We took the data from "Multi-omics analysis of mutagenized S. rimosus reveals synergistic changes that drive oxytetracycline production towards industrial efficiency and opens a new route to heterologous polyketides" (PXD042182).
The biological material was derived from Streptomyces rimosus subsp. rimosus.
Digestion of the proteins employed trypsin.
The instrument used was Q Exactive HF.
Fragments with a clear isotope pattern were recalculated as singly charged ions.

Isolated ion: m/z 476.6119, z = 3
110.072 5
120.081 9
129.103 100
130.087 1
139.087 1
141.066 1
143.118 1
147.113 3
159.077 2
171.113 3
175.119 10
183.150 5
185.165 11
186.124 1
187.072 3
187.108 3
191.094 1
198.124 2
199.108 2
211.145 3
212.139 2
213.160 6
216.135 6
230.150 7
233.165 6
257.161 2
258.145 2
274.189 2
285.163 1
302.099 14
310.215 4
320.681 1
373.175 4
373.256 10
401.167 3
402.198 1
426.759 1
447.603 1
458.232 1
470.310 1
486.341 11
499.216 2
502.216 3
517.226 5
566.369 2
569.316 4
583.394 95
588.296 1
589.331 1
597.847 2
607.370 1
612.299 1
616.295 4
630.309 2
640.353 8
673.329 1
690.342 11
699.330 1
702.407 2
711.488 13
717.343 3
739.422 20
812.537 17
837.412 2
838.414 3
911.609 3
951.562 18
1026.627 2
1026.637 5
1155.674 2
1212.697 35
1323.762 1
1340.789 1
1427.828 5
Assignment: SKGEDVTKPLVVR (prob. 0.99)
Mods: none | Formula: C62H110N18O20 | Theoretical neutral mass: 1426.8144 Da | Mass error: -0.4 ppm | Matched intensity: 58% | Bonds covered: 12 of 12 | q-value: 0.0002 | Source protein: Succinate--CoA ligase [ADP-forming] subunit beta (sucC, A0ABY3Z1Y8) | Location: 339-351 | Order taken from the database: none
Peak identities: 159.077 internal GE-CO, 175.119 y1, 183.150 internal PL-CO, 185.165 internal LV-CO, 186.124 internal KG, 187.072 internal GE, 198.124 b2-H2O, 199.108 b2-NH3, 211.145 internal PL, 212.139 internal TK-H2O, 213.160 internal LV, 216.135 b2, 230.150 internal TK, 257.161 y2-NH3, 274.189 y2, 302.099 internal GED, 310.215 internal PLV, 373.256 y3, 401.167 internal GEDV, 402.198 b4, 447.603 y12 3+, 486.341 y4, 499.216 b5-H2O, 517.226 b5, 566.369 y5-NH3, 569.316 b11-NH3 2+, 583.394 y5, 588.296 a6, 597.847 y11-H2O 2+, 616.295 b6, 699.330 b7-H2O, 711.488 y6, 717.343 b7, 812.537 y7, 911.609 y8, 1026.627 y9, 1155.674 y10, 1212.697 y11, 1323.762 y12-NH3, 1340.789 y12, 1427.828 precursor